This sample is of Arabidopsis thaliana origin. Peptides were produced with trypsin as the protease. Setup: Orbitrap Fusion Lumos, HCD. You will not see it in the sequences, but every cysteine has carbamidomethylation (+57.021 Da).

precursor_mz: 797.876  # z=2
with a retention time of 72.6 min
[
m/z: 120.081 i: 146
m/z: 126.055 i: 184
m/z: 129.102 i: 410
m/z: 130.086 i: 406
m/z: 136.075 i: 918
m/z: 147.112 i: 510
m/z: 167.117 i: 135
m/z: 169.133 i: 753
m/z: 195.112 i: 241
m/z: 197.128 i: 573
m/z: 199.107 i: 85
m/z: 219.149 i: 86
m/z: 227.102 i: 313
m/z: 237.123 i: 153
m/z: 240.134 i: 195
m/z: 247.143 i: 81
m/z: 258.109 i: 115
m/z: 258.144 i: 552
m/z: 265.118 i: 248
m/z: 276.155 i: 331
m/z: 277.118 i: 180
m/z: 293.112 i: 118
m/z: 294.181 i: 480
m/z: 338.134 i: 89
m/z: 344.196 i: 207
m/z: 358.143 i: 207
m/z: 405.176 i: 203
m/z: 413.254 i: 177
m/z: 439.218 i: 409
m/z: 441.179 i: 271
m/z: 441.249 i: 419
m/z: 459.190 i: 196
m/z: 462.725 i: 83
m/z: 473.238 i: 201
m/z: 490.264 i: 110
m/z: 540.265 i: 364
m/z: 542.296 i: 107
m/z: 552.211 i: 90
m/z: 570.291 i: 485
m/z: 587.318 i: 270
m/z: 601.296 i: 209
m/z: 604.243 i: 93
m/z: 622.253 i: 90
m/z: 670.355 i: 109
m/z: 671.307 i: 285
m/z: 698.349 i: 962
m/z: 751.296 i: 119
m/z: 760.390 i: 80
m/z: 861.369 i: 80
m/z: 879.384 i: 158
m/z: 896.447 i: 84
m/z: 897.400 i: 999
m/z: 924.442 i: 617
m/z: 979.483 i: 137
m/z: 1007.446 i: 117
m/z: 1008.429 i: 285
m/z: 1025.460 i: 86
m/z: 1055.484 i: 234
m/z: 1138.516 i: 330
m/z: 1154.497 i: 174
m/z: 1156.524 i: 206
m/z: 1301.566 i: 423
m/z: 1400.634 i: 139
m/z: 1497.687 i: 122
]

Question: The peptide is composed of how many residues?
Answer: Its length is 13 residues.

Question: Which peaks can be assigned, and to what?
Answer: 897.400 y7, 698.349 b6, 136.075 immonium Y, 169.133 int PV-CO, 924.442 b8, 197.128 int PV, 258.144 y2-H2O, 147.112 y1, 570.291 b5, 294.181 b3, 1301.566 y10, 441.249 b4, 129.102 y1-H2O, 439.218 y3, 130.086 y1-NH3, 540.265 y4, 276.155 y2, 1138.516 b10-H2O, 227.102 int PE, 671.307 y5, 1008.429 y8-NH3, 265.118 int TY, 195.112 b2, 1055.484 b9, 601.296 int PVFEQ, 358.143 int PEM, 344.196 int PVF, 1156.524 b10, 405.176 int FEQ, 473.238 int PVFE, 459.190 int PEMT, 277.118 int FE, 413.254 a4, 1154.497 y9, 879.384 y7-H2O, 237.123 int TY-CO, 120.081 immonium F, 1400.634 y11, 167.117 a2, 1497.687 y12, 751.296 int PEMTYE, 293.112 int YE, 1007.446 y8-H2O, 258.109 int EQ, 670.355 a6, 542.296 a5, 622.253 int PEMTY, 1025.460 y8, 219.149 int VF-CO, 199.107 int PE-CO, 896.447 a8, 247.143 int VF

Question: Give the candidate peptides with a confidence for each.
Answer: PPVFEQPEMTYEK 0.99

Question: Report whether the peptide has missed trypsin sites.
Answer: No, none.

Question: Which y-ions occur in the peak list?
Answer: y1, y2, y3, y4, y5, y7, y8, y9, y10, y11 and y12.

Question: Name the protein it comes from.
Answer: Ribulose bisphosphate carboxylase/oxygenase activase, chloroplastic (RCA, P10896), residues 380 to 392; it is shared, with other genes numbering 1.